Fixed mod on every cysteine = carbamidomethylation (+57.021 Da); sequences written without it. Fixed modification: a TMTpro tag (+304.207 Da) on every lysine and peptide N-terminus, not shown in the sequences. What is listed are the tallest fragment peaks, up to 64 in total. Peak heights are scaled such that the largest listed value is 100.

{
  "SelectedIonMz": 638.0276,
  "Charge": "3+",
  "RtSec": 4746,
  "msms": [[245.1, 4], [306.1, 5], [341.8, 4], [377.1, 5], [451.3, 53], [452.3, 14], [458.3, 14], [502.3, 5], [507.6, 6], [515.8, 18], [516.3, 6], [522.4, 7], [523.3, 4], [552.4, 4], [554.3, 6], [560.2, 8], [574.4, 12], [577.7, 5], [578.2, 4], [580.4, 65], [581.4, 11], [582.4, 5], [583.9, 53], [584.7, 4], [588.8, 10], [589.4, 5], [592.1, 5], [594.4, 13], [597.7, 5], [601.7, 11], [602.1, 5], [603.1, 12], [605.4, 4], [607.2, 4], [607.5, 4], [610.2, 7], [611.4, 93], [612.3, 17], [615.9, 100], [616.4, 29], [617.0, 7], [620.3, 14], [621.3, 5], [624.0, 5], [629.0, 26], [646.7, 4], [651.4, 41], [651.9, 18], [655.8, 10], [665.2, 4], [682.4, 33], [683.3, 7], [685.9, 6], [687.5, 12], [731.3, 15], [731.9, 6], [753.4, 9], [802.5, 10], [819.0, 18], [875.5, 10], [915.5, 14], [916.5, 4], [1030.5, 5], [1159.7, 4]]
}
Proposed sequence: VAVIDLDEAACK
Chance of being right: 0.50
Competing matches: VAVLDLDEAACK - 0.50
Leucine and isoleucine cannot be told apart here.
Precursor neutral mass: 1911.061 Da
Peak assignments, assuming the first: 306.1: y2++; 341.8: y3++; 451.3: y1+; 452.3: y1+ isotope; 458.3: b6++; 515.8: b7++; 574.4: b3+; 580.4: b8++; 594.4: y2-NH3+; 611.4: y2+; 612.3: y2+ isotope; 615.9: b9++; 651.4: b10++; 682.4: y3+; 683.3: y3+ isotope; 687.5: b4+; 731.3: b11++; 753.4: y4+; 802.5: b5+; 915.5: b6+; 916.5: b6+ isotope; 1030.5: b7+; 1159.7: b8+

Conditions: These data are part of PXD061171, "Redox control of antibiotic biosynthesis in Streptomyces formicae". Sample: Streptomyces formicae. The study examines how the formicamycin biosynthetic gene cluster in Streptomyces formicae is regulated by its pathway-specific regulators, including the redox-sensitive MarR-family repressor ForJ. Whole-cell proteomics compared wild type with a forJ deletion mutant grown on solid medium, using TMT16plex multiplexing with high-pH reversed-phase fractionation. The digestion used trypsin. Fragmentation by CID; spectra measured on Orbitrap Eclipse. Fragment masses are of low resolution, good to about 0.5 m/z.